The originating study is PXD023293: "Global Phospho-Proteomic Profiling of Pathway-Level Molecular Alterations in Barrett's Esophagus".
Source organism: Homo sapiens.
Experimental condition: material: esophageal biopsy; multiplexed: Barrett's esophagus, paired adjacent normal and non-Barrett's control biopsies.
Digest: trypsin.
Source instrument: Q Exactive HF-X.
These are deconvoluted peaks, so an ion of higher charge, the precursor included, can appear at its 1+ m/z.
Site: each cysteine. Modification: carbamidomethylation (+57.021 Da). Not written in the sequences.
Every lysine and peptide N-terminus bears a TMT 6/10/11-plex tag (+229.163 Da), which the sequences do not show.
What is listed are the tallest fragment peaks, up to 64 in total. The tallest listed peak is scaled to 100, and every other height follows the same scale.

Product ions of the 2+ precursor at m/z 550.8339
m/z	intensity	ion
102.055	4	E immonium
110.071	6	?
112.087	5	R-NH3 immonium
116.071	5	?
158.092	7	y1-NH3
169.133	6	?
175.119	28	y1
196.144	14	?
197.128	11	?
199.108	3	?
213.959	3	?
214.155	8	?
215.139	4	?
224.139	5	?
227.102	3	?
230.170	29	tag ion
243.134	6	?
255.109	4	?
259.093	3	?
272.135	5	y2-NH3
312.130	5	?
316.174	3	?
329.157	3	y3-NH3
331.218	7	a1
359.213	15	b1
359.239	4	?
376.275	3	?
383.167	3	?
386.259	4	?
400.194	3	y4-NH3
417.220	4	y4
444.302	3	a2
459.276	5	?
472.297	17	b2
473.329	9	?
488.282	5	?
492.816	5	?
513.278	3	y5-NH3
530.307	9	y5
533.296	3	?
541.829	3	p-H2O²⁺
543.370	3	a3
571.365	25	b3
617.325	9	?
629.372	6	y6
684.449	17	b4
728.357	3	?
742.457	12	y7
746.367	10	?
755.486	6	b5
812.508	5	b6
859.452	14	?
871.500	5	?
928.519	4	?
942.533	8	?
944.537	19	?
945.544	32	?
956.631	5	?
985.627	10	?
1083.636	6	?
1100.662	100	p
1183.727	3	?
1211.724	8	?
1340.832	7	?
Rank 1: ELVLAGNR [0.99]
Modifications: only the fixed ones
Chemical formula: C45[13C]4H86N13[15N]O14
Theoretical neutral mass: 1099.6552 Da
Error: -1.8 ppm
Intensity explained: 54%
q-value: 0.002
Protein match: Insulin-like growth factor-binding protein complex acid labile subunit (IGFALS, P35858)
Residues: 198-205
Order not shown by the fragments: none